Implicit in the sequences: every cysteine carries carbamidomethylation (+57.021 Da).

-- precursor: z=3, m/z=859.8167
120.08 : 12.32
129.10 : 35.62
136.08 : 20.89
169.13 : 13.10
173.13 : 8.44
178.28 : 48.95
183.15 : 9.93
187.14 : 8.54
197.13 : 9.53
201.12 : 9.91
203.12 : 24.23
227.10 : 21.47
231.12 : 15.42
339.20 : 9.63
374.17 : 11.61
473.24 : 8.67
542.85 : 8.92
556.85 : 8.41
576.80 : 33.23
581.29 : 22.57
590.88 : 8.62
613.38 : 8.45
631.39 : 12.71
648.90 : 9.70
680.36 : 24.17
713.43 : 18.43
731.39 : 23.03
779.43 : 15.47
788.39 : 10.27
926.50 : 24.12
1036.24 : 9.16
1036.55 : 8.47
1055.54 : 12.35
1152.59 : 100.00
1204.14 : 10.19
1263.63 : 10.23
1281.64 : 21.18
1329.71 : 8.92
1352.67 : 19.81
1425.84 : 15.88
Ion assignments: y5 at 581.29 | y6 +V at 680.36 | y7 +V at 779.43 | y8 +F at 926.50 | y9 +E at 1055.54 | y10 +P at 1152.59 | y10 2+ at 576.80 | y11 +E at 1281.64 | y12 +A at 1352.67 | b5 at 631.39 | b10 2+ at 556.85 | b11 2+ +L at 613.38 | b12 2+ +A at 648.90 | b13 +E at 1425.84 | b13 2+ at 713.43 | y1-H2O at 129.10 | y2-NH3 at 201.12 | y11-H2O at 1263.63 | b3-NH3 at 339.20 | int(EP) at 227.10 | int(PEF) at 374.17 | int(PEFV) at 473.24 | Imm-F at 120.08
Proposed sequence: KINFKPLLASLAEPEFVVTDFAK - 90%
Mods: none
Formula: C123H193N27O33
Calculated monoisotopic mass: 2576.4254 Da
Bonds covered: 10 of 22
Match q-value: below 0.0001
Source protein: Ubiquitin-like modifier-activating enzyme 1 Y (Uba1y, P31254)
Residues: 299-321
Protein's organism: Mus musculus

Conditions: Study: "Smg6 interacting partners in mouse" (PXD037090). Species sampled: Mus musculus. Enzyme used for proteolysis: trypsin. Acquisition details: instrument LTQ Orbitrap Elite, fragmentation HCD.